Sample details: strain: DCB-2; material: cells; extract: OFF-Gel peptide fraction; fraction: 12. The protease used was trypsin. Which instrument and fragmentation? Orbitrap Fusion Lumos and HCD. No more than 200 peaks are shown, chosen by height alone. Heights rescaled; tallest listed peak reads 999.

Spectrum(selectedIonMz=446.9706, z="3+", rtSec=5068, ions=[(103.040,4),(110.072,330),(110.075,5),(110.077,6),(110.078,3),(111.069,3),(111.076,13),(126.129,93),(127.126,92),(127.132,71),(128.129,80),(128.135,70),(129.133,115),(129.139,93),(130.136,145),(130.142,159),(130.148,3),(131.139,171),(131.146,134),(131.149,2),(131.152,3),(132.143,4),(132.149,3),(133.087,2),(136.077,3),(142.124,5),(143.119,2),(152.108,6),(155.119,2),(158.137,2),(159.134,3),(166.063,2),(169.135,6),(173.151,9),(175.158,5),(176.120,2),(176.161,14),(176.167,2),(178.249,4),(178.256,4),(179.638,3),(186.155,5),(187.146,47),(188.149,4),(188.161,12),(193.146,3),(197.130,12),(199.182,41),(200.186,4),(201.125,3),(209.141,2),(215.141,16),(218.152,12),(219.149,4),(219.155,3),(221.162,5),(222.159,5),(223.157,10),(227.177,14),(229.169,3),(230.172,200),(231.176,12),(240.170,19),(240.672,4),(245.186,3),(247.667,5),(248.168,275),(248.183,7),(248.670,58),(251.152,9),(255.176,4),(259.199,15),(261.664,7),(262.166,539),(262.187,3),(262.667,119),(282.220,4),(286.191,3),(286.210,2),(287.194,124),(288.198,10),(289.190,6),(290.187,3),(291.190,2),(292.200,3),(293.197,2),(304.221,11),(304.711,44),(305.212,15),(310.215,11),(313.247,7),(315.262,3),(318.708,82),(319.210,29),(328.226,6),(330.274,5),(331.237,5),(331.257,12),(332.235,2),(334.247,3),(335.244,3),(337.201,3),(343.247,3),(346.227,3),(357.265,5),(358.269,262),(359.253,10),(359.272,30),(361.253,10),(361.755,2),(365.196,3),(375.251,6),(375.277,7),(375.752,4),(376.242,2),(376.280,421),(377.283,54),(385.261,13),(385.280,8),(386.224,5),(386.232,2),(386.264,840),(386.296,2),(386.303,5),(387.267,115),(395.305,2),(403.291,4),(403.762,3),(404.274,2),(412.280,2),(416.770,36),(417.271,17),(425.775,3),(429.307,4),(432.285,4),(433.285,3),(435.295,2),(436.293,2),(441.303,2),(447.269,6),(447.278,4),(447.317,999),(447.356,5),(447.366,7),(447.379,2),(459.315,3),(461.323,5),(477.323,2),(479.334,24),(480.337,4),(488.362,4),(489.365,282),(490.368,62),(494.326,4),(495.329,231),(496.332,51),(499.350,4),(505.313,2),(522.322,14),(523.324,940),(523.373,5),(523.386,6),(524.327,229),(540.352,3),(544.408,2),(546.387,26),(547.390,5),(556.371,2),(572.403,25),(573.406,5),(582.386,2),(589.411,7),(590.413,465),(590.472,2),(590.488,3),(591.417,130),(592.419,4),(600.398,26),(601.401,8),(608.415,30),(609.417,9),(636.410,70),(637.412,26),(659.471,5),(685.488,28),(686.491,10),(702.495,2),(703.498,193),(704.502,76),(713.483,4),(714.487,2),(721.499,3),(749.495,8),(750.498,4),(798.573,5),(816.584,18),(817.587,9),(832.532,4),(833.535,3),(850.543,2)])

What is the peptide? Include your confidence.
[+229.1629]-GVHLLTLK[+229.1629] [99%]

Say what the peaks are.
110.072 imm. H, 126.129 reporter, 127.126 reporter, 127.132 reporter, 128.129 reporter, 128.135 reporter, 129.133 reporter, 129.139 reporter, 130.136 reporter, 130.142 reporter, 130.148 reporter, 131.139 reporter, 131.146 reporter, 131.149 reporter, 131.152 reporter, 187.146 int LT-CO, 188.149 int LT-CO isotope, 197.130 int LT-H2O, 199.182 int LL-CO, 200.186 int LL-CO isotope, 215.141 int LT, 223.157 int HL-CO, 227.177 int LL, 230.172 intact tag, 231.176 intact tag isotope, 245.186 y2++, 251.152 int HL, 259.199 a1, 262.166 b3++, 262.667 b3++ isotope, 287.194 b1, 288.198 b1 isotope, 310.215 int LLT-H2O, 318.708 b4++, 319.210 b4++ isotope, 328.226 int LLT, 343.247 y4-H2O++, 358.269 a2, 359.253 y1-NH3, 359.272 a2 isotope, 375.251 b5++, 375.752 b5++ isotope, 376.280 y1, 377.283 y1 isotope, 386.264 b2, 387.267 b2 isotope, 416.770 b6-H2O++, 417.271 b6-H2O++ isotope, 425.775 b6++, 477.323 y6++, 489.365 y2, 490.368 y2 isotope, 495.329 a3, 496.332 a3 isotope, 505.313 b3-H2O, 523.324 b3, 524.327 b3 isotope, 572.403 y3-H2O, 573.406 y3-H2O isotope, 590.413 y3, 591.417 y3 isotope, 592.419 y3 2nd isotope, 608.415 a4, 609.417 a4 isotope, 636.410 b4, 637.412 b4 isotope, 685.488 y4-H2O, 686.491 y4-H2O isotope, 703.498 y4, 704.502 y4 isotope, 721.499 a5, 749.495 b5, 750.498 b5 isotope, 798.573 y5-H2O, 816.584 y5, 817.587 y5 isotope, 832.532 b6-H2O, 833.535 b6-H2O isotope, 850.543 b6